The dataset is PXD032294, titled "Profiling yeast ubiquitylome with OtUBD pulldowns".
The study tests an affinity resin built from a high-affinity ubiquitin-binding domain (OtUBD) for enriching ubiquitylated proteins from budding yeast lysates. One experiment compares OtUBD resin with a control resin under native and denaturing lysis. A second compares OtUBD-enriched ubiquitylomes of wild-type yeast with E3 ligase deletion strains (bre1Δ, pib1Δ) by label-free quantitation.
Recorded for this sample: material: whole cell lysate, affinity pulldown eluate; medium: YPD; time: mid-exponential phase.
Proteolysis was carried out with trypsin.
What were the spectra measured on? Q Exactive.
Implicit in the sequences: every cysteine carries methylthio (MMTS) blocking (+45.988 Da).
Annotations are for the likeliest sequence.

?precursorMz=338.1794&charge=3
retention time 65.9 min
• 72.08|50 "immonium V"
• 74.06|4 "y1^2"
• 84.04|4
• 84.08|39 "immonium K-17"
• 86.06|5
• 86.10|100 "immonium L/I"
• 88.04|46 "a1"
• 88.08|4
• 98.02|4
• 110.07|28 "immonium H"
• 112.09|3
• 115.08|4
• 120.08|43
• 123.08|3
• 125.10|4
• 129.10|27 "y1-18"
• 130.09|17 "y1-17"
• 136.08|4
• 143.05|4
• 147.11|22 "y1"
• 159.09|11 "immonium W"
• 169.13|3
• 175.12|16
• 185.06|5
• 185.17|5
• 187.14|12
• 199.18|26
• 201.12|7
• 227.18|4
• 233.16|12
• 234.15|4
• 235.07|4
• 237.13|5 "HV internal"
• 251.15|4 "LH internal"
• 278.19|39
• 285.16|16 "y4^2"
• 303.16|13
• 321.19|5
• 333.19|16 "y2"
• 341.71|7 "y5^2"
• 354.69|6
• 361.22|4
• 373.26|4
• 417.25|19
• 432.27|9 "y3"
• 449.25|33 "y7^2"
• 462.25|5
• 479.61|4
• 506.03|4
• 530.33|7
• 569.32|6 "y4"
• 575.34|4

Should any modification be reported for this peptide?
No, none.

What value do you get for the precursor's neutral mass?
Evaluating 3 × (m/z − 1.00728) gives 1011.516 Da.

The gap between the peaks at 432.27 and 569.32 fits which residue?
Gap 137.05: histidine (H), residue mass 137.06.

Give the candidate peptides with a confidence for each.
DNTLHVWK
Probability: 99%

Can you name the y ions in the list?
y1, y2, y3, y4, y5 and y7.

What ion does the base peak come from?
m/z 86.10 = immonium L/I; the immonium ion of leucine or isoleucine.

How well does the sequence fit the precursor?
That is an error of +2.6 ppm, since the calculated m/z is 338.1785.